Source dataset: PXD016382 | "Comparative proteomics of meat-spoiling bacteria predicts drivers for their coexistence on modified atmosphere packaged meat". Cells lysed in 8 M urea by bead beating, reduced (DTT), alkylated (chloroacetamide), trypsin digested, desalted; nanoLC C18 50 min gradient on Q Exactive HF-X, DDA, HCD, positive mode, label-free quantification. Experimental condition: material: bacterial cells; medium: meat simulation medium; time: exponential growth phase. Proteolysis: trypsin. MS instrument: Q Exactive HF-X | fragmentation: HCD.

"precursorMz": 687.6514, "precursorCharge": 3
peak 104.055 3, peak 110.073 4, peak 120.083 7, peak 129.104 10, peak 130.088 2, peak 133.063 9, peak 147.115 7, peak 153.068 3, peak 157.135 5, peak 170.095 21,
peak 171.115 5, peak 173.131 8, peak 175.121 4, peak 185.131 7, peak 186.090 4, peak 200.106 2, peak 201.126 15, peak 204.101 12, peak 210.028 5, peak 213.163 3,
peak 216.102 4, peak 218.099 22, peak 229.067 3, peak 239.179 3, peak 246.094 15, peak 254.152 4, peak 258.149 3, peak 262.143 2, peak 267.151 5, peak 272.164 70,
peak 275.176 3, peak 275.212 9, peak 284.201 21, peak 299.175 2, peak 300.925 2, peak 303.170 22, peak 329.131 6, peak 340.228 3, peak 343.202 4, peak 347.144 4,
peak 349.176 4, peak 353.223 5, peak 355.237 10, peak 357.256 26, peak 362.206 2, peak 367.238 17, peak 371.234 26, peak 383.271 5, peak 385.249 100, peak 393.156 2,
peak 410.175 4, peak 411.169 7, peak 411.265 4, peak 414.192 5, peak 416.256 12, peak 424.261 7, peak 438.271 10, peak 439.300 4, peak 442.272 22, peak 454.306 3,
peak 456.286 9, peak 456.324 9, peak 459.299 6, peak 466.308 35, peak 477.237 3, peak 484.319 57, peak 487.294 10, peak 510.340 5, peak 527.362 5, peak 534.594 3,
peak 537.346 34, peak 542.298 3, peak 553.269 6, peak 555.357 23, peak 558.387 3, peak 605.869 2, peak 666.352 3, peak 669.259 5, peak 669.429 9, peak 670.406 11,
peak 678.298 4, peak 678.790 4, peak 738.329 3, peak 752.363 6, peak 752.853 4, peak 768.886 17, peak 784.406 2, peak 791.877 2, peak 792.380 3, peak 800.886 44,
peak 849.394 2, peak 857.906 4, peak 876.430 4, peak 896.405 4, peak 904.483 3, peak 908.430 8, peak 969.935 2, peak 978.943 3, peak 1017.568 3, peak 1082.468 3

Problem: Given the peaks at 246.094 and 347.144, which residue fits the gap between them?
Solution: The residue matching the gap of 101.050 is threonine (T), residue mass 101.048.

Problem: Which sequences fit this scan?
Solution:
  NMTNPPQHM[+15.9949]AEQLGFSDK, 0.99

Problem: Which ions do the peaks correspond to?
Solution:
| m/z | ion |
|---|---|
| 147.115 | y_1 |
| 262.143 | y_2 |
| 349.176 | y_3 |
| 553.269 | y_5 |
| 666.352 | y_6 |
| 752.363 | y_13++ |
| 800.886 | y_14++ |
| 857.906 | y_15++ |
| 908.430 | y_16++ |
| 246.094 | b_2 |
| 347.144 | b_3 |
| 129.104 | y_1-H2O |
| 130.088 | y_1-NH3 |
| 768.886 | y_14-CH4SO++ |
| 791.877 | y_14-H2O++ |
| 849.394 | y_15-NH3++ |
| 876.430 | y_16-CH4SO++ |
| 229.067 | b_2-NH3 |
| 329.131 | b_3-H2O |
| 218.099 | a_2 |
| 104.055 | imm M |
| 110.073 | imm H |
| 120.083 | imm F |
| 792.380 | y_14-H2O++ isotope |

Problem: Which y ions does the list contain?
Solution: y1, y2, y3, y5, y6, y13, y14, y15 and y16.

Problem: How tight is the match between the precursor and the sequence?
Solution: The error is +11.3 ppm, given a calculated m/z of 687.6437.

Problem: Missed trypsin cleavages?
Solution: Missed sites: 0.